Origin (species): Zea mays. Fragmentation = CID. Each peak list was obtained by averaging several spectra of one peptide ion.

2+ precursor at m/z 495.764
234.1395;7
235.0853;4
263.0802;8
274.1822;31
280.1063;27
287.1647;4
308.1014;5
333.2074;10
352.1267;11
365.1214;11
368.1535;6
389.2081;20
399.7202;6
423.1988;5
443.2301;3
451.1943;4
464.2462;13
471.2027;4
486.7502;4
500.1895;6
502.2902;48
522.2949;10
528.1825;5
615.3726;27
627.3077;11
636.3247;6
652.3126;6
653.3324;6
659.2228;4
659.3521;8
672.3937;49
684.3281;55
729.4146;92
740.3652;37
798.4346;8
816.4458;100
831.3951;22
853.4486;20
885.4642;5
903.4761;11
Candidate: SSSGGLLDVR, 99%
Chemical formula: C40H71N13O16
Explained intensity: 56%
Cleavages seen: 8 of 9
Order not fixed by the main ion series: V9-R10
Fragment ions:
234.1395;7 (?)
235.0853;4 (?)
263.0802;8 (?)
274.1822;31 (y(2))
280.1063;27 (?)
287.1647;4 (?)
308.1014;5 (?)
333.2074;10 (?)
352.1267;11 (?)
365.1214;11 (?)
368.1535;6 (?)
389.2081;20 (y(3))
399.7202;6 (y(8)-H2O++)
423.1988;5 (?)
443.2301;3 (?)
451.1943;4 (?)
464.2462;13 (?)
471.2027;4 (?)
486.7502;4 (precursor-H2O++)
500.1895;6 (?)
502.2902;48 (y(4))
522.2949;10 (?)
528.1825;5 (?)
615.3726;27 (y(5))
627.3077;11 (?)
636.3247;6 (?)
652.3126;6 (?)
653.3324;6 (?)
659.2228;4 (?)
659.3521;8 (?)
672.3937;49 (y(6))
684.3281;55 (?)
729.4146;92 (y(7))
740.3652;37 (?)
798.4346;8 (y(8)-H2O)
816.4458;100 (y(8))
831.3951;22 (?)
853.4486;20 (?)
885.4642;5 (y(9)-H2O)
903.4761;11 (y(9))